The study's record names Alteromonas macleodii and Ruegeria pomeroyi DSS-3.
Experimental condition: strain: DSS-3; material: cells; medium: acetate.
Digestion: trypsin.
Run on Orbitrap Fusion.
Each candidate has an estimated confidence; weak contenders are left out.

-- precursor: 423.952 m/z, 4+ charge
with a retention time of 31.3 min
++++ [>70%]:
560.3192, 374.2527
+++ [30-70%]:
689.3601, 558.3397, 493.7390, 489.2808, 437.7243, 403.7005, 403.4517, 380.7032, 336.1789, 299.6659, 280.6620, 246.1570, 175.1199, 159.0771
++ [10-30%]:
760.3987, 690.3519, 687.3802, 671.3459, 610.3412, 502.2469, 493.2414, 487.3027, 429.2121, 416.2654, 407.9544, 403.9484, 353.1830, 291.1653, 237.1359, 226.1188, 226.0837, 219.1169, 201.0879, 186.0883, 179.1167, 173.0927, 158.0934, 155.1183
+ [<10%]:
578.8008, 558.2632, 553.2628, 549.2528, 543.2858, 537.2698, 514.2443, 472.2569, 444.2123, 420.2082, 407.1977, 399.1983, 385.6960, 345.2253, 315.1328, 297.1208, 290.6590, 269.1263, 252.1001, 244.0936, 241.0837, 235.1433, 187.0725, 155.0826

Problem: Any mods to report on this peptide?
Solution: Yes, the following: oxidation on M1.

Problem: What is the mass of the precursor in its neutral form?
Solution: That works out to 1691.779 Da: (m/z − 1.00728) × 4.

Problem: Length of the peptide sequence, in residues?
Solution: 15 residues in total.

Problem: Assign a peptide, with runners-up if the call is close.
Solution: M(ox)VKDAEENAEADKAR (confidence 0.99)

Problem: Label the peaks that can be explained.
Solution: y1 at 175.1199; y2 at 246.1570; y3 at 374.2527; y4 at 489.2808; y5 at 560.3192; y5 2+ at 280.6620; y6 at 689.3601; y7 at 760.3987; y7 2+ at 380.7032; y8 2+ at 437.7243; y9 2+ at 502.2469; y1-NH3 at 158.0934; y3-NH3 2+ at 179.1167; y4-NH3 at 472.2569; y5-NH3 at 543.2858; y6-H2O at 671.3459; y6-H2O 2+ at 336.1789; y8-NH3 2+ at 429.2121; y9-H2O 2+ at 493.2414; a2 at 219.1169; p-CH4SO 4+ at 407.9544; internal DA-CO at 159.0771; internal AE-CO at 173.0927; internal NA at 186.0883; internal DA at 187.0725; internal AE at 201.0879; internal EN-H2O at 226.0837; internal EN at 244.0936; internal ENA-H2O at 297.1208; internal ENA at 315.1328; internal KDAE at 444.2123

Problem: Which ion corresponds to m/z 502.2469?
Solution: The peak at m/z 502.2469 belongs to y9 2+, i.e. the last 9 residues (ENAEADKAR), charge 2+.

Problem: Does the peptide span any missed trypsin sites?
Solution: Cleavage was missed after K3 and K13, for a total of 2.

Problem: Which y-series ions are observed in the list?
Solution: y1, y2, y3, y4, y5, y6, y7, y8 and y9.